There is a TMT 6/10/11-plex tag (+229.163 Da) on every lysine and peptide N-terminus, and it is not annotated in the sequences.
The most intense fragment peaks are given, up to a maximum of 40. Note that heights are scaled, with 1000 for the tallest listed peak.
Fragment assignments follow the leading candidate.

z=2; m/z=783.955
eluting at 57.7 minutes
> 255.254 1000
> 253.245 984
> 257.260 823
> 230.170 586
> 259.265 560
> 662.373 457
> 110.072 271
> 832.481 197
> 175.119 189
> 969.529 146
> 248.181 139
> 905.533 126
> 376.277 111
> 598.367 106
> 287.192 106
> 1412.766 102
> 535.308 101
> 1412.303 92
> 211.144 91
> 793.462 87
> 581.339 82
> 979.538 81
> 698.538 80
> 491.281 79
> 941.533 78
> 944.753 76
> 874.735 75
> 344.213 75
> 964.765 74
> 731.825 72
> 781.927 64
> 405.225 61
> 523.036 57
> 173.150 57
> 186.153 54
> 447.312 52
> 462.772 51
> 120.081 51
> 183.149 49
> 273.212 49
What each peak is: {"Imm-H": 110.07, "Imm-F": 120.08, "y1": 175.12, "tag ion": 230.17, "b1": 287.19, "internal LGHP": 405.23, "y5-17": 581.34, "y5": 598.37, "b4": 662.37, "b6": 832.48, "y8": 905.53, "b7": 969.53}
Proposed peptide: GLFDLGHPLVNR - probable
PTMs: only the fixed ones | Elemental formula: C69[13C]4H116N19[15N]O18 | Explained intensity: 31% | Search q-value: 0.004 | Neutral mass: 1565.895 Da | Order not shown by the fragments: L2-D4, L5-G6, P8-N11

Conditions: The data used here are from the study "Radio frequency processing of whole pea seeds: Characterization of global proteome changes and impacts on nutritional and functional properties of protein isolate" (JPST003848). The specimen is from Lathyrus oleraceus subsp. oleraceus. Recorded for this sample: material: seed protein isolate. enzyme=trypsin. MS used: Q Exactive.